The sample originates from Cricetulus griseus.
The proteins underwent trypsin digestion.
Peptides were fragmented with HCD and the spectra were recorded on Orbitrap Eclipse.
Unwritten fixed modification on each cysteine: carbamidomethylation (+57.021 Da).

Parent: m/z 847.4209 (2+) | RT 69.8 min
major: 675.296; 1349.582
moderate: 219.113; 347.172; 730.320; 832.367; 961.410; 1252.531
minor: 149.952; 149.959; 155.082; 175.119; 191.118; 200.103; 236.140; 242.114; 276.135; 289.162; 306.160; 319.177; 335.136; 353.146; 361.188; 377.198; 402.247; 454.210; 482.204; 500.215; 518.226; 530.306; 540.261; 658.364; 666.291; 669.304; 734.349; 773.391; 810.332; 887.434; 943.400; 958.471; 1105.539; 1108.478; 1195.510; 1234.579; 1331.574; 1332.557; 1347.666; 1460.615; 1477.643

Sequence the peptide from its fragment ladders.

The precursor's neutral mass is 1692.827 Da, given m/z 847.4209 and charge 2+.

For the y series, read from the C-terminus and start from water plus a proton (19.018):
y1 175.119: +156.101 = R
y2 289.162: +114.043 = N
y3 402.247: +113.085 = L/I
y(n) 530.306: +128.059 = perhaps Q, or A + G (order unknown)
y(n) 658.364: +128.058 = Q
y(n) 773.391: +115.027 = D
y(n) 887.434: +114.043 = N
y(n) 958.471: +71.037 = A
y(n) 1105.539: +147.068 = F
y(n) 1234.579: +129.040 = E
y(n) 1347.666: +113.087 = L/I
Last y ion to MH+: 346.17 = a gap, not read here

From the N-terminus, the b series, with one proton (1.007) as its origin:
b2 219.113: +218.106 = perhaps A + F (order unknown)
b3 347.172: +128.059 = Q

Combined: [gap 218.106]QLEFANDQ[gap 128.059]LNR. These steps give only the mass of each gap. Mass does not tell L from I, so L stands for either.

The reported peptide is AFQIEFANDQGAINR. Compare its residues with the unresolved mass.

218.106 = AF (calculated 218.106)
128.059 = GA (calculated 128.059)
Total: 1692.822 Da calculated, 1692.827 Da from the precursor.

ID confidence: 99%
Fragment assignments: b3+ = 347.17, b2+ = 219.11, a2+ = 191.12, y10+ = 1105.54, y11+ = 1234.58, y9+ = 958.47, y8+ = 887.43, y12+ = 1347.67, y1+ = 175.12, y6+ = 658.36, a3+ = 319.18, y2+ = 289.16, y5+ = 530.31, y7+ = 773.39, y3+ = 402.25
Probably co-isolated: FAQPGSFEYEYAMR (2+), giving y2+ = 306.16, y3+ = 377.20, y4+ = 540.26, y5+ = 669.30, y6+ = 832.37, y7+ = 961.41, y8+ = 1108.48, y9+ = 1195.51, y10+ = 1252.53, y11+ = 1349.58, y12+ = 1477.64